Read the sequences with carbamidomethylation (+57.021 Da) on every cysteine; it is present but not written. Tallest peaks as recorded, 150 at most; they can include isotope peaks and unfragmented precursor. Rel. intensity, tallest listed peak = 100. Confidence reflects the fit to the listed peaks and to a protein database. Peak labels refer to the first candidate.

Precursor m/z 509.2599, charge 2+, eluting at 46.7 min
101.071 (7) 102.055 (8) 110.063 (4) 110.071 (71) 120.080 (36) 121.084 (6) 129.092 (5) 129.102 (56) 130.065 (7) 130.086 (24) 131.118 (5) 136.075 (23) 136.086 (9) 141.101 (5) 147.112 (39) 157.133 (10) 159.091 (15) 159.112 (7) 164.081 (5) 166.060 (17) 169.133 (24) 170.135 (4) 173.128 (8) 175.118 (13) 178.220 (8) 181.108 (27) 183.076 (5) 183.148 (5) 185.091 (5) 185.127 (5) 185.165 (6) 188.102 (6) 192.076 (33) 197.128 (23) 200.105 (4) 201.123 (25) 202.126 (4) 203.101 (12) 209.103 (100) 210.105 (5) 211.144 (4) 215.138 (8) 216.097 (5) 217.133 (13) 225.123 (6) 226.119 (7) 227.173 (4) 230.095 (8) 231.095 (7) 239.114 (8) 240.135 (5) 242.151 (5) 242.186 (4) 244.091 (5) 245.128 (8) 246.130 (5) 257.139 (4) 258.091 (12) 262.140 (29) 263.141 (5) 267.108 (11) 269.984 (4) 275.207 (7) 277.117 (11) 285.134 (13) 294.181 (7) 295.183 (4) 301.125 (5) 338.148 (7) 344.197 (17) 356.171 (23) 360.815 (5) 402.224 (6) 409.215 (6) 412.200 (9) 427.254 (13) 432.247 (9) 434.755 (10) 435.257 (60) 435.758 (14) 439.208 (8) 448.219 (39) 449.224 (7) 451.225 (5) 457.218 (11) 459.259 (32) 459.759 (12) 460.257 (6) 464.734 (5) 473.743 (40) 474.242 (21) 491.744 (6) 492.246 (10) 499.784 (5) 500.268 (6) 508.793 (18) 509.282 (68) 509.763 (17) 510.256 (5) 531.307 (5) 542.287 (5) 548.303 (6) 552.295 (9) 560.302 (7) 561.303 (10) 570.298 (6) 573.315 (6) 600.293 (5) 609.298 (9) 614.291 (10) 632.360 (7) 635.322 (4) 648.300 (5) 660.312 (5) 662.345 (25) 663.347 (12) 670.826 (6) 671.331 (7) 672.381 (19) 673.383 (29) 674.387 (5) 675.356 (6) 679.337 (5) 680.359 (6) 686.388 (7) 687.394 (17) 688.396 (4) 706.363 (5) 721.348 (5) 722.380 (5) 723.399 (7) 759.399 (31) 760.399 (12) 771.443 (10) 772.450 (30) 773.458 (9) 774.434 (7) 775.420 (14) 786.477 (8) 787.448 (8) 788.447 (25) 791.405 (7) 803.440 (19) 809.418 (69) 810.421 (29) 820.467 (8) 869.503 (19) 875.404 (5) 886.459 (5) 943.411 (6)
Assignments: 147.112 is y1; 262.140 is y2; 448.219 is y3; 561.303 is y4; 662.345 is y5; 809.418 is y6; 473.743 is y7 2+; 209.103 is b2; 356.171 is b3; 457.218 is b4; 570.298 is b5; 129.102 is y1-H2O; 130.086 is y1-NH3; 791.405 is y6-H2O; 464.734 is y7-H2O 2+; 439.208 is b4-H2O; 552.295 is b5-H2O; 181.108 is a2; 110.071 is imm H; 120.080 is imm F; 159.091 is imm W; 121.084 is imm F isotope; 210.105 is b2 isotope; 263.141 is y2 isotope; 449.224 is y3 isotope; 474.242 is y7 2+ isotope; 663.347 is y5 isotope; 810.421 is y6 isotope
ID: AHFTIWDK, 99%
Mods: none
Error: -2.7 ppm
Share of listed intensity explained: 37%
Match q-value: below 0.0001
Taxon: Homo sapiens
Neutral mass: 1016.505 Da
Residues whose order the peaks leave open: none

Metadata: Sampled organism(s): Homo sapiens. The sample: material: retinal pigment epithelium, organelle-enriched fraction; clinical group: early AMD (Minnesota Grading System stage 2). Enzyme used for proteolysis: trypsin. MS/MS acquired on Orbitrap Fusion Lumos.